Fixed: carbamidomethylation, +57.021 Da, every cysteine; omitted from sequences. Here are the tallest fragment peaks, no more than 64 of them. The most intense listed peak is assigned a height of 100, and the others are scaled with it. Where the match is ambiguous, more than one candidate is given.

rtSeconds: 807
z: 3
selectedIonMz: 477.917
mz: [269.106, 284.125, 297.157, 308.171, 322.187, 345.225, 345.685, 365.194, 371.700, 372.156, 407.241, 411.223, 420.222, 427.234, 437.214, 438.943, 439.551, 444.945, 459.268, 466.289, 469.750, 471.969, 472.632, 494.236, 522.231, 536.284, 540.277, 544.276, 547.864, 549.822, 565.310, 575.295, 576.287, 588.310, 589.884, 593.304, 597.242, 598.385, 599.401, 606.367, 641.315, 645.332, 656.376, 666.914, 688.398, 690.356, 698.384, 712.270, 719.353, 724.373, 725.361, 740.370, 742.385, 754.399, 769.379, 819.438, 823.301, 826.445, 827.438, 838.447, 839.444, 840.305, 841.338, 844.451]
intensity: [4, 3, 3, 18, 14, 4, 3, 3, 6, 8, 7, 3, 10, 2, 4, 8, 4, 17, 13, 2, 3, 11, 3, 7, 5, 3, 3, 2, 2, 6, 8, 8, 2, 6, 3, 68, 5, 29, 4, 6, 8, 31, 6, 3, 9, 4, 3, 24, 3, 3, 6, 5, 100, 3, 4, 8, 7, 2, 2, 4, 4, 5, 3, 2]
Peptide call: VHAVEGPPGENGLR (99%)
Modified residues: none | Formula: C61H98N20O20 | Calculated mass: 1430.7266 Da | Backbone bonds with an ion: 9 of 13 | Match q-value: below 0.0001 | From protein: Uncharacterized protein (MXAN_0745, Q1DEB2) | Location: 47-60 | Species: Myxococcus xanthus | Residues the ladder does not order: V1-A3, G12-R14
Fragment assignments:
284.125,internal-EGP
297.157,b6++
308.171,b3
345.225,y3
345.685,b7++
371.700,y7++
407.241,b4
420.222,y8++
437.214,internal-HAVE
459.268,y4
536.284,b5
565.310,a6
575.295,b6-H2O
588.310,y5
593.304,b6
645.332,y6
690.356,b7
724.373,y7-H2O
725.361,y7-NH3
742.385,y7
839.444,y8

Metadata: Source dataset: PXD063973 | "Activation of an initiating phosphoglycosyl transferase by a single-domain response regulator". Sample species: Myxococcus xanthus DK 1622. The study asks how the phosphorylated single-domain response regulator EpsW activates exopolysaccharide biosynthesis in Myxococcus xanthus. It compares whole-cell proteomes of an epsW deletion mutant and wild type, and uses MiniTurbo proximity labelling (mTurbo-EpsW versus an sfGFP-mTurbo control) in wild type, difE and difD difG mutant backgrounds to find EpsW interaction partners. Conditions of this sample: strain: DK1622 background; material: cells. Proteolysis: trypsin. Peptides were fragmented with HCD and the spectra were recorded on Orbitrap Exploris 480.